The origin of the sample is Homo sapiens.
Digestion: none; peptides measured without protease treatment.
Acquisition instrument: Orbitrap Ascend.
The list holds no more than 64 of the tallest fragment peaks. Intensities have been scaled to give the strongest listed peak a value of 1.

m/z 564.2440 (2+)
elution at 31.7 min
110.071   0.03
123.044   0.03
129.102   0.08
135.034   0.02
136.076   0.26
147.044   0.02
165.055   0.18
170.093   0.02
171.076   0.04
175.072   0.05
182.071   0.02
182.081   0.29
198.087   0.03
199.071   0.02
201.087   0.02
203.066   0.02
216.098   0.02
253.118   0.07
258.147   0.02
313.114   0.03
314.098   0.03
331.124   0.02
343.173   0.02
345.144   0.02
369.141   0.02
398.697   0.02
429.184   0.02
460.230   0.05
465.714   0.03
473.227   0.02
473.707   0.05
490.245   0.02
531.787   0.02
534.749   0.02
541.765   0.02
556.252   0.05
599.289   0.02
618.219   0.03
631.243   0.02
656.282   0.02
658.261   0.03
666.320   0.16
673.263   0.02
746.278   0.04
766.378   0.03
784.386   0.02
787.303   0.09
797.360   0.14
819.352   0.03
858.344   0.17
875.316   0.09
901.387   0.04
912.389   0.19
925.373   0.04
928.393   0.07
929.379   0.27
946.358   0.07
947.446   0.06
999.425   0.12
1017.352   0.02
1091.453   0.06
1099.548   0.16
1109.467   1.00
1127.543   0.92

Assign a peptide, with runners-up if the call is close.
QSDMGREAAY
Confidence: 0.99

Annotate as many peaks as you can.
immonium Y at 136.076, y1 at 182.081, b2-18 at 198.087, b2-17 at 199.071, b2 at 216.098, y2 at 253.118, b3-18 at 313.114, b3-17 at 314.098, b3 at 331.124, int. GRE at 343.173, b8-18^2 at 429.184, b9^2 at 473.707, b6-17 at 658.261, y6 at 666.320, b7-17 at 787.303, y7 at 797.360, b8-17 at 858.344, y8 at 912.389, b9-18 at 928.393, b9-17 at 929.379, y9 at 999.425

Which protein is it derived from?
Transmembrane protein 160 (TMEM160, Q9NX00), residues 91 to 100.